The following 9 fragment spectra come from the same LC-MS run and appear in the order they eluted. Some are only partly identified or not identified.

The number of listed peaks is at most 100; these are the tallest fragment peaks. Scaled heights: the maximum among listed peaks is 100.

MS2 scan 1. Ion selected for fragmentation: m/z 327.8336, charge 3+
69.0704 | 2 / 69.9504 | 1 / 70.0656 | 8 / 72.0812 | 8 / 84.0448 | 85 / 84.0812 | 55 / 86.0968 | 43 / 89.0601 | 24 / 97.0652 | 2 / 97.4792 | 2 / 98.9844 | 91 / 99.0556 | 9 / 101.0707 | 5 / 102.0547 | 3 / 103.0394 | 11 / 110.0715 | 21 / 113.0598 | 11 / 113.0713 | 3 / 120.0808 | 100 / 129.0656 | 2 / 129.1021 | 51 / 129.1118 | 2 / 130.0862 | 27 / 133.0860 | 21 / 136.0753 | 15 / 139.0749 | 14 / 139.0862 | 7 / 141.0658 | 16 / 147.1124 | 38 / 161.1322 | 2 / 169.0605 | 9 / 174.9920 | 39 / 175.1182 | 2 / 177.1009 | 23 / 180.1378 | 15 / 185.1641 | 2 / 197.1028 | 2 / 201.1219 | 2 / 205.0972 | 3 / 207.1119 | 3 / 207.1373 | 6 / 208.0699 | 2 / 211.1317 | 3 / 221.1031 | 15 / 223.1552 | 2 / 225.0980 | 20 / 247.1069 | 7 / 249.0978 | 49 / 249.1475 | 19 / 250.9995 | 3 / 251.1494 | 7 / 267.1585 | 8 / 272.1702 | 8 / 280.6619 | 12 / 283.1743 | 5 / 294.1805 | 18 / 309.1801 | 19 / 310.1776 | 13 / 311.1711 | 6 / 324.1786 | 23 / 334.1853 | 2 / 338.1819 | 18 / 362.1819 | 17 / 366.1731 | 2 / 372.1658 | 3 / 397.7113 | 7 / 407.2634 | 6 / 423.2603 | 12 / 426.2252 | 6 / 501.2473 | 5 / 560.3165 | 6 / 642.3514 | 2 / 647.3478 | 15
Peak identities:
imm. E-H2O 84.04
imm. K-NH3 84.08
imm. L/I 86.10
a1 102.05
imm. H 110.07
imm. F 120.08
y1-H2O 129.10
y1-NH3 130.09
imm. Y 136.08
y1 147.11
b2-H2O 169.06
y4++ 280.66
y2 310.18
y5++ 324.18
int. SHL 338.18
int. FSH 372.17
y6++ 397.71
y3 423.26
y7++ 426.23
int. SHLY 501.25
y4 560.32
y5 647.35
What it could be: {"EGFSHLYK selected as M+1": "confident"}
Calculated mass: 979.4763 Da
Source protein: Mitochondrial 2-oxodicarboxylate carrier 1 (ODC1, Q03028)

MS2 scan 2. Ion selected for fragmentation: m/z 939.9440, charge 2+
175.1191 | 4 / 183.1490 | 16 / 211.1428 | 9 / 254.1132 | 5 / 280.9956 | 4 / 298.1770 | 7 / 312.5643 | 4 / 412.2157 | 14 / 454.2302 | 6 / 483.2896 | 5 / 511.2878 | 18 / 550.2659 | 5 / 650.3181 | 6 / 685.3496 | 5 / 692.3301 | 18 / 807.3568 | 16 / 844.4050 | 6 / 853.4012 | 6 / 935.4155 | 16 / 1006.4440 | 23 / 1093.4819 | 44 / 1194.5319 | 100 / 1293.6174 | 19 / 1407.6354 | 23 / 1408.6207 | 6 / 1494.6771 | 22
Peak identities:
y1 175.12
int. PL-CO 183.15
int. PL 211.14
b3-H2O 254.11
int. SPL 298.18
int. PLSN 412.22
b5-H2O 454.23
int. PLSNV 511.29
b7 685.35
y6 692.33
y7 807.36
y16-NH3++ 844.41
y8 935.42
y9 1006.44
y10 1093.48
y11 1194.53
y13 1407.64
y14 1494.68
What it could be: {"SSPLSNVTSAQN[Deamidated]SSSQQR": "confident"}
Calculated mass: 1877.8715 Da
Source protein: Transcriptional activator of sulfur metabolism MET4 (MET4, P32389)

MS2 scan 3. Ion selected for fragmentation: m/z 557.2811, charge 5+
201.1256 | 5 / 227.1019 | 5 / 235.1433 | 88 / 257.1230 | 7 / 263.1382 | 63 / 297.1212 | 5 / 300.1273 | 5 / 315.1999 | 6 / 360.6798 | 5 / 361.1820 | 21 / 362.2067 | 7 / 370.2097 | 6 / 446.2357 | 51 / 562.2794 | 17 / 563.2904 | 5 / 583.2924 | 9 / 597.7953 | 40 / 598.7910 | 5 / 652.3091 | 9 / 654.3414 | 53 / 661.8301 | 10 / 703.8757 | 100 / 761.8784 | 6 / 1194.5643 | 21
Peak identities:
int. ANA 257.12
int. NAN 300.13
y6++ 360.68
y6++ 13C 361.18
b4 370.21
y4 446.24
y5 583.29
y10++ 597.80
b7-NH3 652.31
y11++ 661.83
y13++ 761.88
y10 1194.56
What it could be: {"IANANANTSSNSLSLKPEFTHHPSSR selected as M+2": "fairly confident"}
Calculated mass: 2779.3638 Da
Source protein: Lysophospholipase NTE1 (NTE1, Q04958)

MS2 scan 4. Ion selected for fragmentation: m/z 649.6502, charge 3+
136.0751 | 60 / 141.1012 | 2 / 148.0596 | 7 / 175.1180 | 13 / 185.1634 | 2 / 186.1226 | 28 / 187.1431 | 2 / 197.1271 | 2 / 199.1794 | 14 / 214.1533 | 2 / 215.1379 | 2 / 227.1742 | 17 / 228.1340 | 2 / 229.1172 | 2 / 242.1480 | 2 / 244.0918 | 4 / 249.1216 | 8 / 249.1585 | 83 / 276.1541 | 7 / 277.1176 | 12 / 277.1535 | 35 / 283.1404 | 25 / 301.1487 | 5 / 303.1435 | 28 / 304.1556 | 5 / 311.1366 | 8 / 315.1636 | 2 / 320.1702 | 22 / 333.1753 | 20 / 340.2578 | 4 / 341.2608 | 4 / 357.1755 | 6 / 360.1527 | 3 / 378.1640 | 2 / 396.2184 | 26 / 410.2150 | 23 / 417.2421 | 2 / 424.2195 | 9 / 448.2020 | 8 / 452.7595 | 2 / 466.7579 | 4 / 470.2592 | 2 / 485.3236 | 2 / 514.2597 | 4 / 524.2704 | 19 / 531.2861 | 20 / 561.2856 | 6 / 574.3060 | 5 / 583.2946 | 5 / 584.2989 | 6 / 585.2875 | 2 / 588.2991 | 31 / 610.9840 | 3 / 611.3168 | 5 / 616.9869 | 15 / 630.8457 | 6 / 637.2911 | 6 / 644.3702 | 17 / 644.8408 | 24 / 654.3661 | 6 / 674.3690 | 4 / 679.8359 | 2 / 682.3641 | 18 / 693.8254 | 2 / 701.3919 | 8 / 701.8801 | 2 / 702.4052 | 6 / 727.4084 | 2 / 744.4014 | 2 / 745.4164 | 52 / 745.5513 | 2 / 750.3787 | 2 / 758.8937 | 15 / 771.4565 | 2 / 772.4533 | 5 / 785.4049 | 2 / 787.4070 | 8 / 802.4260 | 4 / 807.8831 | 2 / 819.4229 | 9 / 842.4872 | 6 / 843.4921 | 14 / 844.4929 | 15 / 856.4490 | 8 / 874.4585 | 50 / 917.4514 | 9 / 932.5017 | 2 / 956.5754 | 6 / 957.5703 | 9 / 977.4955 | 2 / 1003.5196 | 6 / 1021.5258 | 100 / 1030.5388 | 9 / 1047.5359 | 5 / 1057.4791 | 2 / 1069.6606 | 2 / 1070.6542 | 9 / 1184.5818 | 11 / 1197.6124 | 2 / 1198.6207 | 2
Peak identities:
imm. Y 136.08
y1 148.06
y2 276.15
int. DGK 301.15
b2-NH3 303.14
y3-H2O 315.16
b2 320.17
y3 333.18
int. LDQ 357.18
b7-H3PO4++ 410.22
y4 448.20
b8-H3PO4++ 466.76
int. LDQL 470.26
b9-H3PO4++ 524.27
y5 561.29
b5-H3PO4 583.29
y10++ 584.30
b10-H3PO4++ 588.30
prec-H3PO4+++ 616.99
b10++ 637.29
b11-H3PO4++ 644.84
y6 674.37
b6-H3PO4 682.36
b11++ 693.83
b13-H3PO4++ 758.89
y7-NH3 785.40
b14-H3PO4++ 787.41
y7 802.43
b13++ 807.88
b7-H3PO4 819.42
y8 917.45
b8-H3PO4 932.50
y9 1030.54
b9-H3PO4 1047.54
What it could be: {"YRPPS[Phospho]VHLDQLLDGKE": "fairly confident"}
Calculated mass: 1945.9299 Da
Source protein: Chitin synthase 3 complex protein CSI2 (CSI2, Q08054)

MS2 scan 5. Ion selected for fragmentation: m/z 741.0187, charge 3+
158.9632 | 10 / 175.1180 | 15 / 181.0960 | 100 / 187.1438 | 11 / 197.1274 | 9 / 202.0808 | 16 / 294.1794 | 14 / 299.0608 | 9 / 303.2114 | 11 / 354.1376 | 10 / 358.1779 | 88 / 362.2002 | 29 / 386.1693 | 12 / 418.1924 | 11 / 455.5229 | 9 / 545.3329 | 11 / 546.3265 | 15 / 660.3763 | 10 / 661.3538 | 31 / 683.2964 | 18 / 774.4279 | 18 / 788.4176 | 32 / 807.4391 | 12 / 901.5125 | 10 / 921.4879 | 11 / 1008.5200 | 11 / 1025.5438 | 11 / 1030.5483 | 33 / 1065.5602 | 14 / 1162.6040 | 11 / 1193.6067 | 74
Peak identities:
int. GSG 202.08
b3 354.14
y3 362.20
y5 546.33
y6 661.35
b6 683.30
y7 774.43
y8 921.49
y9 1008.52
y10 1065.56
y11 1162.60
What it could be: {"SEHSELSSGSGPGSFLDALSQK selected as M+1": "fairly confident"}
Calculated mass: 2219.0342 Da
Source protein: Protein BNI1 (BNI1, P41832)

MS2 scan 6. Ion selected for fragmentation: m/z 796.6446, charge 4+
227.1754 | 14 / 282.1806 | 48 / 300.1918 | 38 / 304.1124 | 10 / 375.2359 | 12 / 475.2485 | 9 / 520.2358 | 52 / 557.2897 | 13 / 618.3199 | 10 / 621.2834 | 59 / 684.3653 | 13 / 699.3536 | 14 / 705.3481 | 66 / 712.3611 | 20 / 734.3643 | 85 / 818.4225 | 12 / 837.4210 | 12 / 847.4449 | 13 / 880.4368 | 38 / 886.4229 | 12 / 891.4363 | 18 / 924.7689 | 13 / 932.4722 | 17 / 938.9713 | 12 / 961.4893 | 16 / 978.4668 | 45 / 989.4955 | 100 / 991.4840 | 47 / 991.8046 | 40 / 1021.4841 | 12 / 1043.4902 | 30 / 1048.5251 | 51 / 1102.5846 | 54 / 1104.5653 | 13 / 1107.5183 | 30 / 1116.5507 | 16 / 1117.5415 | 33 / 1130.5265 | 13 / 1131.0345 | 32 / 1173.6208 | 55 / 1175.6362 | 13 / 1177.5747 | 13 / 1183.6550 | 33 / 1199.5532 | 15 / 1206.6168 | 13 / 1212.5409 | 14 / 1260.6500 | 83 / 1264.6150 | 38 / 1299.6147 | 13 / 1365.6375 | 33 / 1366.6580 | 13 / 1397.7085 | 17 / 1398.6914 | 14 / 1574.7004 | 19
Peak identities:
b3-H2O 282.18
b3 300.19
y3 375.24
y5 618.32
y13++ 699.35
y6 705.35
y7 818.42
y17++ 880.44
y8 932.47
y9 989.50
y20++ 1043.49
y10 1102.58
b23-H2O++ 1117.54
y22++ 1130.53
y22++ 13C 1131.03
y11 1173.62
y12 1260.65
y13 1397.71
What it could be: {"VLSLSSSLHSSPNN[Deamidated]SGFAHSALGNLSNESLR": "tentative", "VLSLSSSLHSSPN[Deamidated]NSGFAHSALGNLSNESLR": "doubtful"}
Source protein: Arrestin-related trafficking adapter 3 (ALY2, P47029)

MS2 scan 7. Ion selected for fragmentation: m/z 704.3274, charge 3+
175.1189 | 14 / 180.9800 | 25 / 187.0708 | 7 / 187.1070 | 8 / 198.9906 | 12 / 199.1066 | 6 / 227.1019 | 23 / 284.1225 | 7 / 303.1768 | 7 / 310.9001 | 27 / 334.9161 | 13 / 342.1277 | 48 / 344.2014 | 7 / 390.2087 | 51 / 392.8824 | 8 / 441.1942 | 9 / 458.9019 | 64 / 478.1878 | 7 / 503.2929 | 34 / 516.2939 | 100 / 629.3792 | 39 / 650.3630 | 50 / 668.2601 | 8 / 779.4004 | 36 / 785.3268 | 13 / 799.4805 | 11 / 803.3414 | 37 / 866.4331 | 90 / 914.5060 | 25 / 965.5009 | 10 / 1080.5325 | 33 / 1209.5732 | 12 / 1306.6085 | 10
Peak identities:
y1 175.12
int. GE 187.07
int. VS 187.11
int. PE-CO 199.11
int. PE 227.10
b3-H2O 284.12
y2 303.18
int. PED 342.13
y3 390.21
int. DVPE 441.19
y4 503.29
y5 650.36
y6 779.40
b8-H2O 785.33
b8 803.34
y7 866.43
y8 965.50
y9 1080.53
y10 1209.57
y11 1306.61
What it could be: {"EATGETDVPEDVSEFISQR selected as M+2": "confident"}
Calculated mass: 2107.9546 Da
Source protein: Chitin synthase 2 (CHS2, P14180)

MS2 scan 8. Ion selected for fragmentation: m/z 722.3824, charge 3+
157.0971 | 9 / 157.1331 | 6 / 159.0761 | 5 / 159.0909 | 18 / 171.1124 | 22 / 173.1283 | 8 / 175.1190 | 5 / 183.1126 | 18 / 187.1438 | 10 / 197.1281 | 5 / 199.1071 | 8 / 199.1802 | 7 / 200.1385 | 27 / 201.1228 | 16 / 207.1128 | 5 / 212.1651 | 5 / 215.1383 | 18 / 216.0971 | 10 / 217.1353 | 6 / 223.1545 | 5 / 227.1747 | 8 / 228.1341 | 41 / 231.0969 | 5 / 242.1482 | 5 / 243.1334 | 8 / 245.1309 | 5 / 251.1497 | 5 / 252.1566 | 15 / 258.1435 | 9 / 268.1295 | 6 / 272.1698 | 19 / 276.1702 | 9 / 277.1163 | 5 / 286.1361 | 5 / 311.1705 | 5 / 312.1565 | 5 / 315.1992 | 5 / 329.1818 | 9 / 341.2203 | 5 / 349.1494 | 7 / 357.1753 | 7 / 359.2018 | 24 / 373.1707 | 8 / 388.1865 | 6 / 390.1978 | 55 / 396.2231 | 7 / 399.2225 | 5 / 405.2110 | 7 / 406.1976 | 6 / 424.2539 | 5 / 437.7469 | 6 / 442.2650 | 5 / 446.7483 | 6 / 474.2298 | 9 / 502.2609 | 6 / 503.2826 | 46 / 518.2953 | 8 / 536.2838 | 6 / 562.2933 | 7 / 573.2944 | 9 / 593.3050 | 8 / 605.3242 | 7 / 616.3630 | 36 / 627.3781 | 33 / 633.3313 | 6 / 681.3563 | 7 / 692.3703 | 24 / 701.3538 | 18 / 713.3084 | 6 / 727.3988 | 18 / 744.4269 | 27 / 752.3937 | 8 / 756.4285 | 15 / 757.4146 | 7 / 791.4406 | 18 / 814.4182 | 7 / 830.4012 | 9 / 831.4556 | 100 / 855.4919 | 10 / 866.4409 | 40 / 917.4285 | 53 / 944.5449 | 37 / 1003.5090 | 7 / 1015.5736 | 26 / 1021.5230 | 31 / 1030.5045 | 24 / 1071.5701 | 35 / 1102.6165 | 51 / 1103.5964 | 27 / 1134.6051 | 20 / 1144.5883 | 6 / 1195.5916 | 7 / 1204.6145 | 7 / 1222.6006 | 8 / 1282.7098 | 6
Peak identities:
y1 175.12
a2 223.15
b2 251.15
y2 272.17
int. EQV 357.18
y3 359.20
b7++ 396.22
b8-H2O++ 437.75
b8++ 446.75
y4 474.23
b9-H2O++ 502.26
y5 573.29
b5 593.31
b6 692.37
y6 701.35
b7 791.44
y7 830.40
y8 917.43
b9-H2O 1003.51
b9 1021.52
y9 1030.50
b10 1134.61
What it could be: {"HILNDVVTELISEQVDSPR selected as M+1": "confident"}
Calculated mass: 2163.1172 Da
Source protein: TEL2-interacting protein 1 (TTI1, P36097)

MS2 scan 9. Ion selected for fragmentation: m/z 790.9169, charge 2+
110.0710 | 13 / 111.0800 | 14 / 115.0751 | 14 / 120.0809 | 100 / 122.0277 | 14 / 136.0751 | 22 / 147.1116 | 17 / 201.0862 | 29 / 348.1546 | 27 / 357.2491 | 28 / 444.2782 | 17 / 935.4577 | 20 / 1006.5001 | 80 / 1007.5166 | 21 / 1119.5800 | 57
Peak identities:
imm. F 120.08
y1 147.11
b2 201.09
b3 348.15
y3 357.25
y4 444.28
y8 935.46
y9 1006.50
y10 1119.58
What it could be: {"EAFLLALC[Methylthio]QTSPLK selected as M+1": "confident"}
Calculated mass: 1578.8150 Da
Source protein: Meiotic sister-chromatid recombination protein 6, mitochondrial (MSC6, Q08818)

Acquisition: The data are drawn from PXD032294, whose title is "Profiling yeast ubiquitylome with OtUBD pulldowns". Sample species: Saccharomyces cerevisiae. Recorded for this sample: material: whole cell lysate, affinity pulldown eluate; medium: YPD; time: mid-exponential phase. Digestion: trypsin. Instrument: Q Exactive.